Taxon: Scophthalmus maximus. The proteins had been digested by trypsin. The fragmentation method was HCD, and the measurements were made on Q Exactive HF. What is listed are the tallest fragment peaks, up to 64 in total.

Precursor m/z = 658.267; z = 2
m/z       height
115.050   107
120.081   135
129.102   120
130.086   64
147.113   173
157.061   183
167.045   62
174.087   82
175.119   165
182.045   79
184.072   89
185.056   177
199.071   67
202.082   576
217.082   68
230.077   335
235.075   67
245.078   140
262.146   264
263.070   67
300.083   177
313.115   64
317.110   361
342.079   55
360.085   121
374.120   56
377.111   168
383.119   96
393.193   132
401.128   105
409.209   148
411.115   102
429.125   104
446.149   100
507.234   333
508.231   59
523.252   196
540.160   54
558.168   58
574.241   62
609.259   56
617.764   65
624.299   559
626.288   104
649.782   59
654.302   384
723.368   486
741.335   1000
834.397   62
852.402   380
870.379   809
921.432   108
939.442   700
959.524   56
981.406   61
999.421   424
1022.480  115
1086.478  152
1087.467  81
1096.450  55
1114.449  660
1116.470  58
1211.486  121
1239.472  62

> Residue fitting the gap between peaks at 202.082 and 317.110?
It works out to 115.028, which fits aspartate (D) (residue mass 115.027).

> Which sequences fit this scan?
SNDEESFNMSR
Chance of being right: 99%

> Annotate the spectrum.
imm F (120.08); a_2 (174.09); y_1 (175.12); b_2-H2O (184.07); b_2-NH3 (185.06); internal ES-H2O (199.07); b_2 (202.08); internal ES (217.08); internal DE (245.08); b_3-NH3 (300.08); b_3 (317.11); internal DEE (374.12); y_3 (393.19); b_4-NH3 (429.13); b_4 (446.15); y_4 (507.23); b_5-NH3 (558.17); y_5 (654.30); y_6 (741.34); y_7 (870.38); y_8-H2O (981.41); y_8 (999.42); y_9 (1114.45)
Probably co-isolated: NDM[+15.9949]SEVTNFDK, charge 2, m/z 658.28; its peaks: y_1 (147.11); b_2 (230.08); b_3 (377.11); y_3 (409.21); y_4 (523.25); y_5 (624.30); y_6 (723.37); y_8 (939.44); y_9 (1086.48)